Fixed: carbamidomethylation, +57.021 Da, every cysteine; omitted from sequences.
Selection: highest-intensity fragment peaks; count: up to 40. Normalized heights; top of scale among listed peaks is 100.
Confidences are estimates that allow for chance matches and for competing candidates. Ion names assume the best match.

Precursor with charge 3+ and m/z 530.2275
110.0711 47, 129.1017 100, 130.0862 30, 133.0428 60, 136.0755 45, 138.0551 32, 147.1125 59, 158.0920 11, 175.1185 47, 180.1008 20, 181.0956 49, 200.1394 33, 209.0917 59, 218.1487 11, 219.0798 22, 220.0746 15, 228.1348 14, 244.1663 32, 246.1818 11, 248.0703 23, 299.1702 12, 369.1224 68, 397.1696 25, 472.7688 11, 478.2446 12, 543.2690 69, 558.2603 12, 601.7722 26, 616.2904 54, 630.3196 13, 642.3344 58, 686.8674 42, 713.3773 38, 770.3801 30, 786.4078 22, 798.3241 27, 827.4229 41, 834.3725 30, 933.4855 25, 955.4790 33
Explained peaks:
147.1125  y1
246.1818  y2
543.2690  y4
642.3344  y5
713.3773  y6
827.4229  y7
955.4790  y9
478.2446  y9++
558.2603  y10++
601.7722  y11++
129.1017  y1-H2O
130.0862  y1-NH3
209.0917  b2-H2O
369.1224  b3-H2O
220.0746  internal CS-CO
248.0703  internal CS
110.0711  immonium H
133.0428  immonium C(cam)
Best match: EPCSCGANAVCHVK, probability 0.99
Mods: only the fixed ones; Molecular formula: C62H101N21O22S3; Monoisotopic mass: 1587.6592 Da; Error: +0.9 ppm; Bond coverage: 9 of 13; Protein match: Dumpy (A0A7M7QVF9); Observed mass: 1587.661 Da

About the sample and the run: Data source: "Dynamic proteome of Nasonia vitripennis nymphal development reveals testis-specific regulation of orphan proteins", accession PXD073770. This one is from Nasonia vitripennis. The proteins underwent trypsin digestion. Tandem mass spectra were obtained on Q Exactive HF.